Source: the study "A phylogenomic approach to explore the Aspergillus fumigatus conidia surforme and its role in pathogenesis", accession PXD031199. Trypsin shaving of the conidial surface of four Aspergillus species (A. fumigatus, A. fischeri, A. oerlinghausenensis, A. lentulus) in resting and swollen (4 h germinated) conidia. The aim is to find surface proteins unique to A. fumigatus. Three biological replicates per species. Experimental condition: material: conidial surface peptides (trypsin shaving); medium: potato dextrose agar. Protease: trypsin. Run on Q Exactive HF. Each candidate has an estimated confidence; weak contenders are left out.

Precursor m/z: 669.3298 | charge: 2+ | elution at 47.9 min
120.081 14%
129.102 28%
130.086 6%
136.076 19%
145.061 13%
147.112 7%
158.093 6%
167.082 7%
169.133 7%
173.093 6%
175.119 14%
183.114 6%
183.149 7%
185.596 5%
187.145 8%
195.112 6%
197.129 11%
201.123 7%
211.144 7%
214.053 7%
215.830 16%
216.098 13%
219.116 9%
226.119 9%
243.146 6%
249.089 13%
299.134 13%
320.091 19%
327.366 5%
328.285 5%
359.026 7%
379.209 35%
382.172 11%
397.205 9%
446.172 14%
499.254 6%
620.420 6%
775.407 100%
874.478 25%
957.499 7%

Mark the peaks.
  775.407 y7
  379.209 y3
  874.478 y8
  120.081 imm. F
  446.172 b5-H2O
  175.119 y1
  299.134 b4-H2O
  145.061 b2
  249.089 int. TM[+15.9949]
  216.098 b3
  197.129 int. VP
  397.205 int. PLAD
  169.133 int. VP-CO
  211.144 int. PL
  183.149 int. PL-CO
  499.254 b6-CH4SO
  173.093 int. AT
  158.093 y1-NH3

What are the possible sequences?
- SGATM[+15.9949]VPLADFGR (very strong)

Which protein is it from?
Aspergillopepsin, putaitve (AFUA_7G01200, Q4WAG2, Aspergillus fumigatus), residues 216 to 228.

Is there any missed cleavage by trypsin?
None.

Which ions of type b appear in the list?
b2 and b3.